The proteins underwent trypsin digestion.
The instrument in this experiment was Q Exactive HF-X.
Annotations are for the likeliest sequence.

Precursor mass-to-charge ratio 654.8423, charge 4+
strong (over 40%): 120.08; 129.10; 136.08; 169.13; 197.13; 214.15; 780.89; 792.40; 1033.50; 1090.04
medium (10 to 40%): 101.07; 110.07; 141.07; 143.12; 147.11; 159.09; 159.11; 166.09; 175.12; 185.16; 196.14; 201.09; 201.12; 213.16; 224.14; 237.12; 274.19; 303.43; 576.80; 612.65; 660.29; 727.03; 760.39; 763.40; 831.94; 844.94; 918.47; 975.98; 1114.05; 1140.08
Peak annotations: 120.08 imm F | 197.13 int. PV | 169.13 int. PV-CO | 1090.04 y17 2+ | 214.15 a2 | 1033.50 y16 2+ | 780.89 y12 2+ | 792.40 y19 3+ | 136.08 imm Y | 274.19 y2 | 918.47 y14 2+ | 844.94 y13 2+ | 727.03 y17 3+ | 101.07 a1 | 185.16 int. VL-CO | 975.98 y15 2+ | 175.12 y1 | 224.14 b2-H2O | 612.65 y14 3+ | 763.40 b7-H2O | 201.09 int. AE | 213.16 int. VL
First choice: QLPVLDDFKTQVREYYFAEVR
Reliability: fairly high
Modified residues: none
Formula: C121H182N30O35
Monoisotopic mass: 2615.3384 Da
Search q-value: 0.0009
Neutral mass: 2615.340 Da